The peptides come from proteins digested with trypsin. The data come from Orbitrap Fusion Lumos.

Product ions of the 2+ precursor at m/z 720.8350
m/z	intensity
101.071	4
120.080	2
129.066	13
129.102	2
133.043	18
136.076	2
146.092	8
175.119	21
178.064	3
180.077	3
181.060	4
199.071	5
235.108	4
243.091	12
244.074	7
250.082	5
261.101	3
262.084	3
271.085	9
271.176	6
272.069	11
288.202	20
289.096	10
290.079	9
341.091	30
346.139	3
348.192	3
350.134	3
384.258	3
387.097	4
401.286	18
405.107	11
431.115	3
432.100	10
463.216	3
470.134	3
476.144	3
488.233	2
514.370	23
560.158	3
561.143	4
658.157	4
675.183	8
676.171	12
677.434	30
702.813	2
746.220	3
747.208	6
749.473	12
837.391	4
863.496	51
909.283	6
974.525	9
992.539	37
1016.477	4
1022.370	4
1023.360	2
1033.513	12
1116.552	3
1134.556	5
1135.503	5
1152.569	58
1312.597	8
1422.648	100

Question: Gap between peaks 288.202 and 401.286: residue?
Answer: The gap equals 113.084 and corresponds to leucine or isoleucine (L/I), which has a residue mass of 113.084.

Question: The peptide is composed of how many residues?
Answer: Peptide length = 11 residues.

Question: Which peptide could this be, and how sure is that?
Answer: QC[+57.0215]C[+57.0215]EDAYLILR
Conf.: 99%
Competing matches: none found

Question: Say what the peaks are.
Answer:
- y1, 175.119
- y2, 288.202
- y3, 401.286
- y4, 514.370
- y5, 677.434
- y7, 863.496
- y8, 992.539
- y9, 1152.569
- y10, 1312.597
- b2, 289.096
- y2-NH3, 271.176
- y3-NH3, 384.258
- y8-H2O, 974.525
- y9-H2O, 1134.556
- b2-H2O, 271.085
- b2-NH3, 272.069
- b3-H2O, 431.115
- b3-NH3, 432.100
- b4-H2O, 560.158
- b4-NH3, 561.143
- b5-H2O, 675.183
- b5-NH3, 676.171
- b6-H2O, 746.220
- b6-NH3, 747.208
- b7-H2O, 909.283
- b8-H2O, 1022.370
- b8-NH3, 1023.360
- a1, 101.071
- a2, 261.101
- int(AY), 235.108
- int(C[+57.0215]E-CO), 262.084
- int(C[+57.0215]E), 290.079
- int(AYL), 348.192
- int(DAY), 350.134
- int(C[+57.0215]ED-H2O), 387.097
- int(C[+57.0215]ED), 405.107
- int(DAYL), 463.216
- int(C[+57.0215]EDA), 476.144
- immonium C(cam), 133.043
- immonium Y, 136.076

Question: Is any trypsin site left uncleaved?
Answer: Zero missed sites.

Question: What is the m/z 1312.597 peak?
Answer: m/z 1312.597, ion y10, the last 10 residues (CCEDAYLILR), charge 1+.

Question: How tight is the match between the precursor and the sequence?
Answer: The mass error is +1.2 ppm, as the calculated m/z is 720.8341.

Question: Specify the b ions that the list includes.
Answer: b2.